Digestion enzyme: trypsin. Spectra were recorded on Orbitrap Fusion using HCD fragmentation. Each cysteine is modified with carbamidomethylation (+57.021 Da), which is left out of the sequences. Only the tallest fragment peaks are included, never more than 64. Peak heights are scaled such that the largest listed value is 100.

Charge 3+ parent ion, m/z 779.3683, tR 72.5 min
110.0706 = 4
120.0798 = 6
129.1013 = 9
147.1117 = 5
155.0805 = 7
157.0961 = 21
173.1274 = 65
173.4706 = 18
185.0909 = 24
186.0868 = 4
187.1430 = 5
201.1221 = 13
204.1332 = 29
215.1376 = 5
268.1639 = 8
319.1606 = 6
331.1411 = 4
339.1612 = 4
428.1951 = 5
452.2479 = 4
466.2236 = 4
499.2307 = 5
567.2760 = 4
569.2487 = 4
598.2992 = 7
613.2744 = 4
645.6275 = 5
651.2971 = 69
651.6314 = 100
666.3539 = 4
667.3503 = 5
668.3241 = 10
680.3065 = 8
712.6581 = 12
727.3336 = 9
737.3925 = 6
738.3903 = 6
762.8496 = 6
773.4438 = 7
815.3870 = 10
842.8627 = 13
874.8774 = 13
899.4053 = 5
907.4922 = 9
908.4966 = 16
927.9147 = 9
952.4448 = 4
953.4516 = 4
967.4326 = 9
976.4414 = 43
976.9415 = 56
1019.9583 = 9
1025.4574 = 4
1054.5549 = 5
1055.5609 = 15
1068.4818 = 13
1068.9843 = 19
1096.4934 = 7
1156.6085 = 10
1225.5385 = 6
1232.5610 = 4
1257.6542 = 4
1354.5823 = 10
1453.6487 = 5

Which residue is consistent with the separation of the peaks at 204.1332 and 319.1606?
The separation is 115.0274, consistent with aspartate (D) at residue mass 115.0269.

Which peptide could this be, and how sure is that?
SIPSPGLCAVEEGSHFTTFDGK (confidence 99%)

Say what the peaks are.
147.1117 y1+, 204.1332 y2+, 319.1606 y3+, 466.2236 y4+, 567.2760 y5+, 668.3241 y6+, 815.3870 y7+, 952.4448 y8+, 1096.4934 y10+, 1225.5385 y11+, 613.2744 y11++, 1354.5823 y12+, 1453.6487 y13+, 727.3336 y13++, 762.8496 y14++, 842.8627 y15++, 899.4053 y16++, 927.9147 y17++, 976.4414 y18++, 1019.9583 y19++, 680.3065 y19+++, 1068.4818 y20++, 712.6581 y20+++, 201.1221 b2+, 129.1013 y1-H2O+, 651.2971 y6-NH3+, 967.4326 y18-H2O++, 173.1274 a2+, 155.0805 internal PG, 157.0961 internal PS-CO, 185.0909 internal PS, 268.1639 internal PGL, 331.1411 internal GLC, 428.1951 internal PGLC, 452.2479 internal PSPGL, 499.2307 internal PGLCA, 598.2992 internal PGLCAV, 110.0706 imm. H, 120.0798 imm. F, 953.4516 y8+ 13C, 976.9415 y18++ 13C, 1068.9843 y20++ 13C
Likely also present: ANNTTFGLASGVFTR [z=2] - 186.0868 b2+, 666.3539 y6+, 737.3925 y7+, 907.4922 y9+, 1054.5549 y10+